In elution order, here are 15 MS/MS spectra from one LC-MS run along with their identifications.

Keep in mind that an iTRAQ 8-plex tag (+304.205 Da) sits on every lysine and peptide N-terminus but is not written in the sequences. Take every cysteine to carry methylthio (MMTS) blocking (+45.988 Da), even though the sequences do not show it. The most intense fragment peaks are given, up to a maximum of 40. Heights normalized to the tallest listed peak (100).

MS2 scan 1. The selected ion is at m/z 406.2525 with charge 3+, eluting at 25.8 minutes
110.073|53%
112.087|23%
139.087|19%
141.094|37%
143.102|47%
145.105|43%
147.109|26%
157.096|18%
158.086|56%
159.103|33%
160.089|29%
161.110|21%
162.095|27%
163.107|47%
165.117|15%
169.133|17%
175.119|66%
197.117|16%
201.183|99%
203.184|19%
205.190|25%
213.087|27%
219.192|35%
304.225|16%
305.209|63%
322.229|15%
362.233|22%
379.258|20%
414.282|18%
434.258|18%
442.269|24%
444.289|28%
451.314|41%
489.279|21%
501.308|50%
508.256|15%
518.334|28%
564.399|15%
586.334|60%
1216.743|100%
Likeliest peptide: GRIPVNTR (firm, 99%)
What each peak is: R-NH3 immonium (112.09), y1 (175.12), b1 (362.23), b5^2+ (414.28), y4 (489.28), b2-NH3 (501.31), b2 (518.33), y5 (586.33), prec (1216.74)

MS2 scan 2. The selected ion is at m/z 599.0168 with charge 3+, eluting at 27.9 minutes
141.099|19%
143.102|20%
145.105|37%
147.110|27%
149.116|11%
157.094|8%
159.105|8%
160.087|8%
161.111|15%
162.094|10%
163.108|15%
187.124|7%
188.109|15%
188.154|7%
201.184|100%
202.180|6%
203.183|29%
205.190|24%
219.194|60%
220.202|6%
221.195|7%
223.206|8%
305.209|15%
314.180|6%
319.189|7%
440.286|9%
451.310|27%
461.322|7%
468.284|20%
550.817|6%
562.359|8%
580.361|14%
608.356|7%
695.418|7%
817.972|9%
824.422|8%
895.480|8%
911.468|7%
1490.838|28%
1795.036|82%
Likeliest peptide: YKAEDEK (good, 90%)
What each peak is: a1 (440.29), y1 (451.31), b1 (468.28), y2-H2O (562.36), y2 (580.36), b5^2+ (608.36), y4 (824.42), y5 (895.48)

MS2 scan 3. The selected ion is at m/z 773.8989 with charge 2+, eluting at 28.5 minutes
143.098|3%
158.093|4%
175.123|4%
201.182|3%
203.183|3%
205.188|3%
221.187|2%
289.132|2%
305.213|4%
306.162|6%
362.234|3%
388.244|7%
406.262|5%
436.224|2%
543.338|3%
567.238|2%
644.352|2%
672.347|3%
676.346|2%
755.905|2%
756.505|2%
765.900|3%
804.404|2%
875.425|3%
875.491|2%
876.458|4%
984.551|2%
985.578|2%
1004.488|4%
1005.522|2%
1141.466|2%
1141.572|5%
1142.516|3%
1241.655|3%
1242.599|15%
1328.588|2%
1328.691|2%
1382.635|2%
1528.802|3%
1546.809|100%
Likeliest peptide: THEAQIQEMR (firm, 99%)
What each peak is: y1-NH3 (158.09), y2-NH3 (289.13), cleaved tag (305.21), y2 (306.16), b1 (406.26), b5^2+ (436.22), y5 (676.35), y6 (804.40), y7 (875.43), b6 (984.55), y8 (1004.49), b8 (1241.66), prec (1546.81)

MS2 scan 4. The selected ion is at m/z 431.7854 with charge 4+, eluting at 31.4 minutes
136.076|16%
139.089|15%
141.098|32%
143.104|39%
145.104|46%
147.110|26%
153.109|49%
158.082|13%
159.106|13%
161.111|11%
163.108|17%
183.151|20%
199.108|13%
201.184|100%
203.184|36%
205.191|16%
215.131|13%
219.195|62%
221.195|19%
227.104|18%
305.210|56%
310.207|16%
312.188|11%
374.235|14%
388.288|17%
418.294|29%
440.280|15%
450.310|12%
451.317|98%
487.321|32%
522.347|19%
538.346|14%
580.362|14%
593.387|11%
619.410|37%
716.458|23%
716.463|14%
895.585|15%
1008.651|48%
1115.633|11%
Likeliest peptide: LSAKPPAK (firm, 99%)
What each peak is: cleaved tag (305.21), y3^2+ (310.21), b1 (418.29), y1 (451.32), b2-H2O (487.32), y2 (522.35), b6-NH3^2+ (593.39), y3 (619.41), y4 (716.46), b4 (1008.65)

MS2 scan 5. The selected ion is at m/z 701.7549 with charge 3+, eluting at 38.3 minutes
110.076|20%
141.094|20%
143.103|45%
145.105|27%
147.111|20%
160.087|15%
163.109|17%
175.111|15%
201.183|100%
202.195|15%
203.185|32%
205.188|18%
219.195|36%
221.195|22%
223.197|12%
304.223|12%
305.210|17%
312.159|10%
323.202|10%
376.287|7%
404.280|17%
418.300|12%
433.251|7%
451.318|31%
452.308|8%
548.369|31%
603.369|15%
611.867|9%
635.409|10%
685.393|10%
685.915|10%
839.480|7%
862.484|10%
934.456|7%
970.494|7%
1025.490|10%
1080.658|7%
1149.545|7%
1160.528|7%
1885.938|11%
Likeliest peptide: IKEENFVSPK (good, 90%)
What each peak is: cleaved tag (305.21), b1 (418.30), y1 (451.32), y2 (548.37), b5^2+ (611.87), y3 (635.41), b6^2+ (685.39)

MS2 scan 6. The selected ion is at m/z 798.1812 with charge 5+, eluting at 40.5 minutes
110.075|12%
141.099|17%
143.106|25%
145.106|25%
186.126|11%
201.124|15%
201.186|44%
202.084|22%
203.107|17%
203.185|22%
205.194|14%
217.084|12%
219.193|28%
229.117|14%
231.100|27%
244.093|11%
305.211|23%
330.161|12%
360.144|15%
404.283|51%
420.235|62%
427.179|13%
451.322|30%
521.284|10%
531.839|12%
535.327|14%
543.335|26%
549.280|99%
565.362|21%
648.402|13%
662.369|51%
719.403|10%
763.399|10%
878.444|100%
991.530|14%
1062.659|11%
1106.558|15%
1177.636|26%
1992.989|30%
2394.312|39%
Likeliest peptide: DELTDLDQSNVTEETPEGEEHHPVADTENK (good, 90%)
What each peak is: internal-VT (201.12), internal-SN (202.08), internal-TD (217.08), internal-DL (229.12), internal-TE (231.10), internal-DQ (244.09), internal-TEE (360.14), b1 (420.24), y1 (451.32), a2 (521.28), b2 (549.28), y2 (565.36), b3 (662.37), b4 (763.40), b5 (878.44), b6 (991.53), b7 (1106.56), y8 (1177.64), y15 (1992.99)

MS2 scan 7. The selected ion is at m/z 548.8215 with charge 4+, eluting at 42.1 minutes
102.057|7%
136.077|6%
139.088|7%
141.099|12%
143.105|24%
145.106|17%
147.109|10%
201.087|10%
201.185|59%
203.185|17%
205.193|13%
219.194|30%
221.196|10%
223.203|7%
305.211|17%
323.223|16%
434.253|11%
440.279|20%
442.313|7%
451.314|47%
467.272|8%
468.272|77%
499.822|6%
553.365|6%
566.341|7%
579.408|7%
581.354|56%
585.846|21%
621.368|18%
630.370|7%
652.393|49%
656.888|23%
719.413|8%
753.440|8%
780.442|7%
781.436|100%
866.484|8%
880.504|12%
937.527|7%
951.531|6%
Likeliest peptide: YLAEVAAGDDKK (firm, 99%)
What each peak is: Y immonium (136.08), internal-AE (201.09), cleaved tag (305.21), a1 (440.28), y2^2+ (442.31), y1 (451.31), b1 (468.27), y3^2+ (499.82), a2 (553.37), b2 (581.35), y5^2+ (585.85), y6^2+ (621.37), b3 (652.39), y7^2+ (656.89), a4 (753.44), b4 (781.44), b5 (880.50), b6 (951.53)

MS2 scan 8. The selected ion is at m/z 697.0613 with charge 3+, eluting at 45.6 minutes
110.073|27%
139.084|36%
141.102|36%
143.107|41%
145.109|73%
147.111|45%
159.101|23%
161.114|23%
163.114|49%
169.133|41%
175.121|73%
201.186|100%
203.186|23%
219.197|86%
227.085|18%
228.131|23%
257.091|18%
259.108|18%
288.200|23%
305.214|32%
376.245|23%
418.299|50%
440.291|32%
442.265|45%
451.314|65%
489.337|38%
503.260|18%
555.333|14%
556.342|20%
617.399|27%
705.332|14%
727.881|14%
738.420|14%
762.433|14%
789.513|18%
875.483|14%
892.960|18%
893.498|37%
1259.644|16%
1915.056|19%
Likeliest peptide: LAQPVYETVQRPLDR (good, 90%)
What each peak is: y1 (175.12), cleaved tag (305.21), b1 (418.30), y7^2+ (442.27), b2 (489.34), b3 (617.40), y12-H2O^2+ (727.88), y10-NH3 (1259.64), b14 (1915.06)

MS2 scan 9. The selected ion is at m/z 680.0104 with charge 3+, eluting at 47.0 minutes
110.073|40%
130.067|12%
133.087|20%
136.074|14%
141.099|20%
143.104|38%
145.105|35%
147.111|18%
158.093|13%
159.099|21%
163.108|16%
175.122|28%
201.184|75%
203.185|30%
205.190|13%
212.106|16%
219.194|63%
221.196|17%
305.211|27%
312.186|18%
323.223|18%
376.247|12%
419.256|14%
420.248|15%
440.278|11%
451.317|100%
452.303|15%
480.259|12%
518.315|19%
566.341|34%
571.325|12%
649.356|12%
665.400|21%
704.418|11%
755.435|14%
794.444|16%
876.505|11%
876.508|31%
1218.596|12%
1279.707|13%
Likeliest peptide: NVFENPTMVQFDHR (good, 90%)
What each peak is: H immonium (110.07), y1-NH3 (158.09), y1 (175.12), y2 (312.19), b1 (419.26), b3 (665.40), b4 (794.44)

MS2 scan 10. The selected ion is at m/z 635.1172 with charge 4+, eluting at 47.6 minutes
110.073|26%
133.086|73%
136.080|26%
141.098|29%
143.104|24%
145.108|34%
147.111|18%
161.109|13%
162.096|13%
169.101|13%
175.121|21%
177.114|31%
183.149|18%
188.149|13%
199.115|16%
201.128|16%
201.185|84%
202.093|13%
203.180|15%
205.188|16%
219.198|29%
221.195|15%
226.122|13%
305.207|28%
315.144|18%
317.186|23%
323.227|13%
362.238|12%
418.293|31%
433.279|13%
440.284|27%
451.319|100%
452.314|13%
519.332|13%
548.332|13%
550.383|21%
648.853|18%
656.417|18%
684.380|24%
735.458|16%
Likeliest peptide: LTHVDSPLEAPAGPLGQVK (good, 90%)
What each peak is: H immonium (110.07), b1 (418.29), y1 (451.32), b2 (519.33), y2 (550.38), b9^2+ (648.85), b10^2+ (684.38), y4 (735.46)

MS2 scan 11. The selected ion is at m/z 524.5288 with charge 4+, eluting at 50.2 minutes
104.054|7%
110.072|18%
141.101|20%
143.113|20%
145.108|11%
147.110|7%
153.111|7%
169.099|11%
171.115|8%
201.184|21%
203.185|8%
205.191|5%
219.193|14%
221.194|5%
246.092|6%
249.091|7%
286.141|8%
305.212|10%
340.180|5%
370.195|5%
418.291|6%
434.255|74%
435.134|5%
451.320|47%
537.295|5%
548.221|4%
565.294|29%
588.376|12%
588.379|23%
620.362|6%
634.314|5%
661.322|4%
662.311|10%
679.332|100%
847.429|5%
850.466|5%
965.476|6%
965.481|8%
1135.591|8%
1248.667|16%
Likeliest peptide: EMNPALGIDCLHK (firm, 99%)
What each peak is: M immonium (104.05), H immonium (110.07), internal-PA-CO (141.10), internal-PA (169.10), internal-MN (246.09), internal-GID (286.14), cleaved tag (305.21), b1 (434.26), internal-GIDC (435.13), y1 (451.32), a2 (537.30), b2 (565.29), y2 (588.38), b3-H2O (661.32), b3-NH3 (662.31), b3 (679.33), b5 (847.43), y4 (850.47), y5 (965.48), y7 (1135.59), y8 (1248.67)

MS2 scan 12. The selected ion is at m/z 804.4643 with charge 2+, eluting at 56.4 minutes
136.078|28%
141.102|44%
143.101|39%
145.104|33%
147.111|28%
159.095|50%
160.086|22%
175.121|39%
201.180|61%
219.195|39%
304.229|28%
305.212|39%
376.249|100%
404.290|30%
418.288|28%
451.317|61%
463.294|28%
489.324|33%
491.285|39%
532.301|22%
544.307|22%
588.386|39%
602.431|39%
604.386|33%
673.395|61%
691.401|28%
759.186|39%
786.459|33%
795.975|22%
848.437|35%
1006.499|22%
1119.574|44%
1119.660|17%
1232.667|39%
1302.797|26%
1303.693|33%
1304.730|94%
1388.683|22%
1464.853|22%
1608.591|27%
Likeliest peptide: ALLSAPWYLNR (firm, 99%)
What each peak is: Y immonium (136.08), W immonium (159.10), y1 (175.12), cleaved tag (305.21), b1 (376.25), b2 (489.32), y6 (848.44), y8 (1006.50), y9 (1119.57), y10 (1232.67)

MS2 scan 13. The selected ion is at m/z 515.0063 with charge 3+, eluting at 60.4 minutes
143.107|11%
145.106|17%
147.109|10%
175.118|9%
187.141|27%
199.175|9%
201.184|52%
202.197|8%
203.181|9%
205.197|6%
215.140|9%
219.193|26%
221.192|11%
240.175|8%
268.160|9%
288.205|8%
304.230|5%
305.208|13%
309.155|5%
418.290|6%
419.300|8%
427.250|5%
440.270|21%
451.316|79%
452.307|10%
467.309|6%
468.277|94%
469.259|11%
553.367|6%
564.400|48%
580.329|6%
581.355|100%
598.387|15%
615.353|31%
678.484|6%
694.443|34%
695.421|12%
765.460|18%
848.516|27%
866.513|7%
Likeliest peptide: YILATLLK (firm, 99%)
What each peak is: internal-TL (215.14), y1 (451.32), b1 (468.28), a2 (553.37), y2 (564.40), b2 (581.36), b3 (694.44), b5-H2O (848.52), b5 (866.51)

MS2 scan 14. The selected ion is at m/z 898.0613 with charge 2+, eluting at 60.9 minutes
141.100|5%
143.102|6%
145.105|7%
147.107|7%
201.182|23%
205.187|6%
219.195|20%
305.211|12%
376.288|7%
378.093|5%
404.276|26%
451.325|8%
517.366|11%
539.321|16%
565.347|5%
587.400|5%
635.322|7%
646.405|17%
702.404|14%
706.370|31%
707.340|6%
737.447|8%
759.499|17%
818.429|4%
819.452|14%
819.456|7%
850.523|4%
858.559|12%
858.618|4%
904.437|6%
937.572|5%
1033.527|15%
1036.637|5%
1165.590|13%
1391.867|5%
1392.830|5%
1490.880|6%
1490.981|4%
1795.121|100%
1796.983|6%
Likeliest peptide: VLELVSITANK (firm, 99%)
What each peak is: cleaved tag (305.21), a1 (376.29), b1 (404.28), y1 (451.33), b2 (517.37), b3 (646.41), y4 (737.45), b4 (759.50), y5 (850.52), b5 (858.56), y6 (937.57), y7 (1036.64), y10 (1391.87), prec (1795.12)

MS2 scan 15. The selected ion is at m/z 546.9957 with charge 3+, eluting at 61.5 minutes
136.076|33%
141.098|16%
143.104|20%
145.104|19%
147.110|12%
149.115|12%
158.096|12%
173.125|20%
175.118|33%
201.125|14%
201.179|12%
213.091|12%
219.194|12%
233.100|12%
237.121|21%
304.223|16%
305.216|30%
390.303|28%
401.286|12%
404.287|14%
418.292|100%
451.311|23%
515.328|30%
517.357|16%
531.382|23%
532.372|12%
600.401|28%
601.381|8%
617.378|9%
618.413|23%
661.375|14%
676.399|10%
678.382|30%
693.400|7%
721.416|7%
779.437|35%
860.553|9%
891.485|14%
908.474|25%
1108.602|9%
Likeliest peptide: IISLETYNLLR (firm, 99%)
What each peak is: Y immonium (136.08), y1-NH3 (158.10), y1 (175.12), internal-IS (201.13), a1 (390.30), y3 (401.29), b1 (418.29), y4 (515.33), b2 (531.38), b3-H2O (600.40), b3 (618.41), y5-NH3 (661.38), y5 (678.38), y6 (779.44), b5 (860.55), y7 (908.47), y9 (1108.60)

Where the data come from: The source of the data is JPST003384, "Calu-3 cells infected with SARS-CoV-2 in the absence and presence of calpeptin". The biological source of the sample is Homo sapiens. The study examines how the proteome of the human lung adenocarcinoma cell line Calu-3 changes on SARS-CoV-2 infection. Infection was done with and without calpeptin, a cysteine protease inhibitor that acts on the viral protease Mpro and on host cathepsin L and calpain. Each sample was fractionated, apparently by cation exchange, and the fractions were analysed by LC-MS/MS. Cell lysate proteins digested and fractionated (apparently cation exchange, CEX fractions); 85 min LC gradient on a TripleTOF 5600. Recorded for this sample: strain: Calu-3; material: cells. The digesting enzyme was trypsin. The mass spectrometer used for acquisition was TripleTOF 5600.